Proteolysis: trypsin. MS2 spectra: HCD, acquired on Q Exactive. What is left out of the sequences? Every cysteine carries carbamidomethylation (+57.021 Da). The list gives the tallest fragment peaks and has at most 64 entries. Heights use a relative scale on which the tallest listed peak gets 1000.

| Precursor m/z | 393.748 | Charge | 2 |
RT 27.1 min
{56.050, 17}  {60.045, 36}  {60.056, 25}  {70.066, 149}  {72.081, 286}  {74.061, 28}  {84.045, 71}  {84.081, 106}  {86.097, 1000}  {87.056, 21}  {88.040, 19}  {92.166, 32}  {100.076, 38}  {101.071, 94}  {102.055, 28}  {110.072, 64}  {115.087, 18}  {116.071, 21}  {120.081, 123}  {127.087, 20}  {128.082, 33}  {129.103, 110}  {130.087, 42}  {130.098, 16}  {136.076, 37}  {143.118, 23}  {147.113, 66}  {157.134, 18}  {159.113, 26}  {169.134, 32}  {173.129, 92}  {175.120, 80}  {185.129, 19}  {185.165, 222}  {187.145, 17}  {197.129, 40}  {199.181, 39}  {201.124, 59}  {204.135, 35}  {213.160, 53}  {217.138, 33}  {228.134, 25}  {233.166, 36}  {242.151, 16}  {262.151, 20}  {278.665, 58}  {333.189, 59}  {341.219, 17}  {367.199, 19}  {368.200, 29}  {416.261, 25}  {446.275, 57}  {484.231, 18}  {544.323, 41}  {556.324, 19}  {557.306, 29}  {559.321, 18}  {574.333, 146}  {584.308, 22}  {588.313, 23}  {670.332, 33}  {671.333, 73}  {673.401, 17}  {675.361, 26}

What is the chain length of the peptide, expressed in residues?
The peptide is 7 residues long.

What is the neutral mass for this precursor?
785.481 Da [(m/z − 1.00728) × 2].

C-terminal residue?
Arginine [R].

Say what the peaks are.
175.120 is y1 +R, 262.151 is y2 +S, 333.189 is y3 +A, 446.275 is y4 +I, 574.333 is y5 +Q, 673.401 is y6 +V, 213.160 is b2 +LV, 341.219 is b3 +Q, 556.324 is y5-H2O, 557.306 is y5-NH3, 278.665 is y5-H2O++, 185.165 is a2, 157.134 is int(IA-CO), 185.129 is int(IA), 228.134 is int(VQ), 242.151 is int(QI), 60.045 is imm(S), 72.081 is imm(V), 84.045 is imm(Q-NH3), 86.097 is imm(L/I), 101.071 is imm(Q)

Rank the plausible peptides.
1. LVQIASR: 99%

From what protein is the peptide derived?
Heterogeneous nuclear ribonucleoprotein U-like protein 2 (Hnrnpul2, Q00PI9), residues 520 to 526.

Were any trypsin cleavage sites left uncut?
No.

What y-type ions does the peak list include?
y1, y2, y3, y4, y5 and y6.